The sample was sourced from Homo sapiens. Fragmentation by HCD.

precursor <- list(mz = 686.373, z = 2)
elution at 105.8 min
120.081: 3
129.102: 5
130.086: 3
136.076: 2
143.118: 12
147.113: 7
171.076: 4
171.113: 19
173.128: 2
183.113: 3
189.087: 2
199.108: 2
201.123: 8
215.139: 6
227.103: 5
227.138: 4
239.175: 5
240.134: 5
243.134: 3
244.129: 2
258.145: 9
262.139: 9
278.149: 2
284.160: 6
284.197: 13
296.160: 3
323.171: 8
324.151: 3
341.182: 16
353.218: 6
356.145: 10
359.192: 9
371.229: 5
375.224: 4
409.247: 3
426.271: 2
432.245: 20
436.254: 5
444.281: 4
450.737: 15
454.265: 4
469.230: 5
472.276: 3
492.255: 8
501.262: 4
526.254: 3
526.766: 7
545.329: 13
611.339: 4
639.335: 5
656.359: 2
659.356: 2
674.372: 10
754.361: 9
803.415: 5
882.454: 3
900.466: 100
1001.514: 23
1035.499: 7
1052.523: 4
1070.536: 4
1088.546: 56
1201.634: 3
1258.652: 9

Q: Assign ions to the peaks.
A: y8 900.47, y10 1088.55, y9 1001.51, y4 432.25, b2 171.11, y8++ 450.74, y5 545.33, b3 284.20, a2 143.12, int PEE 356.15, y6 674.37, y2 262.14, int GIST 359.19, y12 1258.65, int GIS 258.15, y9-H2O++ 492.26, int IS 201.12, y1 147.11, b4-H2O 353.22, int EL-CO 215.14, int PEELGL 639.34, int PE 227.10, y1-H2O 129.10, y7 803.42, b4 371.23, int PEEL 469.23, int GIS-H2O 240.13, int ST-H2O 171.08, b5-H2O 454.27, y9++ 501.26, y3 375.22, a5 444.28, y10-H2O 1070.54, y1-NH3 130.09, int EL 243.13, y8-H2O 882.45, int PEELG 526.25, b5 472.28, y11 1201.63, int IS-H2O 183.11, int IS-CO 173.13, int TP 199.11, y6-H2O 656.36, y2-H2O 244.13, int ST 189.09

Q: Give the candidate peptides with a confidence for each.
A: LGISTPEELGLDK, 99%

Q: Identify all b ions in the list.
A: b2, b3, b4 and b5.

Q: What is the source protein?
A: Cytochrome c oxidase subunit 5A, mitochondrial (COX5A, P20674), residues 137 to 149.